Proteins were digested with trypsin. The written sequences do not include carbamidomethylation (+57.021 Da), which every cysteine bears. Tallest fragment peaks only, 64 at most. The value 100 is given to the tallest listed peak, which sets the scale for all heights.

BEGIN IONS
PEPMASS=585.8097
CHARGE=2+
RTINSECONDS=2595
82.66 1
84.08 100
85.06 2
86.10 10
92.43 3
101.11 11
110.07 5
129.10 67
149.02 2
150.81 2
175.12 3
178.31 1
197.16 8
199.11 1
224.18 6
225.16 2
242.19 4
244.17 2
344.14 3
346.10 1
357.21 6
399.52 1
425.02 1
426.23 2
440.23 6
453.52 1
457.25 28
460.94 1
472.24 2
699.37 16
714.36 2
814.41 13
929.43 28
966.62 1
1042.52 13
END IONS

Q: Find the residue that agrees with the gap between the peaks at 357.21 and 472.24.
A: The separation is 115.03, consistent with aspartate (D) at residue mass 115.03.

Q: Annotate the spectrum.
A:
* 175.12 = y1 +R
* 457.25 = y4 +PNA
* 699.37 = y6 +LE
* 814.41 = y7 +D
* 929.43 = y8 +D
* 1042.52 = y9 +L
* 242.19 = b2 +KL
* 357.21 = b3 +D
* 472.24 = b4 +D
* 440.23 = y4-NH3
* 224.18 = b2-H2O
* 225.16 = b2-NH3
* 101.11 = a1
* 344.14 = int. LDD
* 84.08 = Imm-K-NH3
* 86.10 = Imm-L/I

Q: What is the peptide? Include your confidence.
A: KLDDLEPNAR
Confidence in the match: very high

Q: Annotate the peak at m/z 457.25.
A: m/z 457.25 = y4; the last 4 residues (PNAR), charge 1+.